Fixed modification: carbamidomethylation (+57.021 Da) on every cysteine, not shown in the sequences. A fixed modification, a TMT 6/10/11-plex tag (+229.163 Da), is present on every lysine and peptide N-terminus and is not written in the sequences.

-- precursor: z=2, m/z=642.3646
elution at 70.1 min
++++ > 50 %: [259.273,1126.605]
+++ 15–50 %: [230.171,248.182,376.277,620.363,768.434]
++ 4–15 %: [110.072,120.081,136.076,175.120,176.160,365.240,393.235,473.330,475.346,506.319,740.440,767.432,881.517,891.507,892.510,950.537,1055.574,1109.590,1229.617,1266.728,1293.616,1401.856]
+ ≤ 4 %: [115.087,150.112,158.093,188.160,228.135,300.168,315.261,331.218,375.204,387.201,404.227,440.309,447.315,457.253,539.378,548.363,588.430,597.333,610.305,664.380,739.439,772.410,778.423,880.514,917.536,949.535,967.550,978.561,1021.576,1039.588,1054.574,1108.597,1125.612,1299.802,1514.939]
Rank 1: YLNFISAAR 90%
Modifications: only the fixed ones
Molecular formula: C57[13C]4H95N14[15N]O15
Bond coverage: 7 of 8
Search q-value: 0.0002
Source protein: ATP-dependent protease PrkA (prkA, P39134)
Residues: 457-465
Peaks accounted for: 120.081 [immonium F] | 136.076 [immonium Y] | 158.093 [y1-NH3] | 175.120 [y1] | 230.171 [tag ion] | 300.168 [y3-NH3] | 365.240 [a1] | 375.204 [internal LNF] | 387.201 [y4-NH3] | 393.235 [b1] | 404.227 [y4] | 506.319 [b2] | 620.363 [b3] | 664.380 [y6] | 739.439 [a4] | 767.432 [b4] | 778.423 [y7] | 880.514 [b5] | 891.507 [y8] | 949.535 [b6-H2O] | 967.550 [b6]

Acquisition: Organism(s): Bacillus subtilis PY79. Recorded for this sample: strain: PY79; material: mature spores; extract: high pH reversed-phase peptide fraction; fraction: 7. The protease used was trypsin. Instrument: Orbitrap Fusion.